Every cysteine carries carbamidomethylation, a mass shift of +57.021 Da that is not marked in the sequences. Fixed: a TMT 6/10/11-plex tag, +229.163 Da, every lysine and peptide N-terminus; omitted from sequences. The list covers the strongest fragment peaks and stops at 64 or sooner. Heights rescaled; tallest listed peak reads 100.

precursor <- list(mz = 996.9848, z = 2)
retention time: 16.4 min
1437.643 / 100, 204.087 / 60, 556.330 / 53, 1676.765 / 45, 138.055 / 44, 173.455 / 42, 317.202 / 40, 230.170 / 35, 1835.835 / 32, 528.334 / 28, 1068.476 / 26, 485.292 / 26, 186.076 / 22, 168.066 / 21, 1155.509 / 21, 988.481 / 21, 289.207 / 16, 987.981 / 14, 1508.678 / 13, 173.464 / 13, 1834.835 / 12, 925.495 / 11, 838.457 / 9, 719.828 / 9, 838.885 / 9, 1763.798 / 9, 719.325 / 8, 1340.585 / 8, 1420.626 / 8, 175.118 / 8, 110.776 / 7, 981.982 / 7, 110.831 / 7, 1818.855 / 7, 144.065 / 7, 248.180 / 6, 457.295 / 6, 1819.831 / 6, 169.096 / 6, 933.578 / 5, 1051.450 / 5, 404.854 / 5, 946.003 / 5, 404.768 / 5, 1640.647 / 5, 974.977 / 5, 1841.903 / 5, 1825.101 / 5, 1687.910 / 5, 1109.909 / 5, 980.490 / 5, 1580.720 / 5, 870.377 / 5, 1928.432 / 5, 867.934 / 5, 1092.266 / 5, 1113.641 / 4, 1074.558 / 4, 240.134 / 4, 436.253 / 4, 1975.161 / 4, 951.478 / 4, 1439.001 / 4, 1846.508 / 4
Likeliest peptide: SPAAPGQSPTGSVCYER
Probability: 0.99
PTMs: only the fixed ones | Elemental formula: C81[13C]4H134N23[15N]O29S | Cleavages seen: 8 of 16 | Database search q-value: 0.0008 | Species: Homo sapiens | Observed mass: 1991.955 Da
Fragment assignments:
169.096 PA internal
175.118 y1
230.170 whole tag
240.134 PAA internal
289.207 a1
317.202 b1
457.295 a3
485.292 b3
528.334 a4
556.330 b4
719.325 y13++
719.828 y13++ isotope
838.457 b7
838.885 y16++
870.377 y7
925.495 b8
987.981 precursor-H2O++
988.481 precursor-NH3++
1051.450 y9-NH3
1068.476 y9
1155.509 y10
1340.585 y12
1420.626 y13-NH3
1437.643 y13
1508.678 y14
1676.765 y16
1818.855 b16

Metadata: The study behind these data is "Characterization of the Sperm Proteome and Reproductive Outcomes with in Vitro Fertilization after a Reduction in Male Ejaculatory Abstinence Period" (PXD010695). Taxonomy: Homo sapiens. Experimental condition: material: sperm from semen; clinical group: normal. Protease: trypsin. The instrument was Orbitrap Fusion, and the fragmentation method was HCD.